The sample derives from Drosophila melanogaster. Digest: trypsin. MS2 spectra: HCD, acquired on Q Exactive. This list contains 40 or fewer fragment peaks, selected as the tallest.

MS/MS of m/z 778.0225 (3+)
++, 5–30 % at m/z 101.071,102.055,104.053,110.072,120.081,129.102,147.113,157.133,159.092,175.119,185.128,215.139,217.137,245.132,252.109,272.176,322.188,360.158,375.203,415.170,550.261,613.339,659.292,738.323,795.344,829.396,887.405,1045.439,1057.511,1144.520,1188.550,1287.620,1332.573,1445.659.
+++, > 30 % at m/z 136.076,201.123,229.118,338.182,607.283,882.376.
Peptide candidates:
1. VEMIYNHIGMVYSGMGPDYR | 0.99
PTMs: none; Chemical formula: C103H154N26O30S3; Theoretical neutral mass: 2331.0486 Da; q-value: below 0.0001; Taxon: Drosophila melanogaster; Measured neutral mass: 2331.046 Da; Residues whose order the peaks leave open: V1-E2, I4-H7, P17-D18
Interpreted peaks: {"102.055": "E immonium", "104.053": "M immonium", "110.072": "H immonium", "136.076": "Y immonium", "175.119": "y1", "201.123": "a2", "217.137": "MI-CO internal", "229.118": "b2", "245.132": "MI internal", "252.109": "NH internal", "338.182": "y2", "360.158": "b3", "415.170": "YNH internal", "550.261": "y4", "607.283": "y5", "738.323": "y6", "795.344": "y7", "882.376": "y8", "887.405": "b7", "1045.439": "y9", "1057.511": "b9", "1188.550": "b10", "1287.620": "b11", "1332.573": "y12", "1445.659": "y13"}